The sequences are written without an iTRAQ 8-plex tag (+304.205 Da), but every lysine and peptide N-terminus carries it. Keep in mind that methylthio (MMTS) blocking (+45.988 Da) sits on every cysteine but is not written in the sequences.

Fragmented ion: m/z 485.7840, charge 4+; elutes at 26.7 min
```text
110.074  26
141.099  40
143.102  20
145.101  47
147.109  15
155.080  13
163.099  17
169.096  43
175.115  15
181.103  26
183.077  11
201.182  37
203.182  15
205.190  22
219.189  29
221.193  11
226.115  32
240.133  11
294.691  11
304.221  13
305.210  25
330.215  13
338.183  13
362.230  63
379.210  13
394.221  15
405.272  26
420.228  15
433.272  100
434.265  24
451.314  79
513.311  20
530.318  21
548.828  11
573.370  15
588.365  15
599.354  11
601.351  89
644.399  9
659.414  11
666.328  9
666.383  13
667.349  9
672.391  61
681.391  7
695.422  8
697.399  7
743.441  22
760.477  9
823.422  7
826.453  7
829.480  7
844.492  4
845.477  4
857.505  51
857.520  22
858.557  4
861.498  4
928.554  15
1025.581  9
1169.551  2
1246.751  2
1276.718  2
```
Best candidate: GAPAAATAPAPTAHK
Certainty: 0.99
Could also be: nothing close
Elemental formula: C72[13C]14H142N24[15N]2O24
Monoisotopic mass: 1939.1101 Da
Share of listed intensity explained: 52%
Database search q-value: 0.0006
Species: Homo sapiens
Explained peaks: 110.07 = immonium H | 169.10 = AP internal | 240.13 = APA internal | 294.69 = y_2++ | 330.22 = y_3++ | 362.23 = b_1 | 405.27 = a_2 | 433.27 = b_2 | 451.31 = y_1 | 513.31 = y_7++ | 530.32 = b_3 | 548.83 = y_8++ | 573.37 = a_4 | 599.35 = y_9++ | 601.35 = b_4 | 659.41 = y_3 | 672.39 = b_5 | 697.40 = y_12-NH3++ | 743.44 = b_6 | 760.48 = y_4 | 844.49 = b_7 | 857.52 = y_5 | 928.55 = y_6

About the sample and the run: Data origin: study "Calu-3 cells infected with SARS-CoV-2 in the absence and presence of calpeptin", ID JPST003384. This sample is of Homo sapiens origin. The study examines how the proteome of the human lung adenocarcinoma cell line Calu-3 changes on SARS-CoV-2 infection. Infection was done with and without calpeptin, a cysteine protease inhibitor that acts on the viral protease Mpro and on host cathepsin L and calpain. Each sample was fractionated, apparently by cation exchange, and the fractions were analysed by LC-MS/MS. Sample details: strain: Calu-3; material: cells. The proteins underwent trypsin digestion. Instrument | TripleTOF 5600.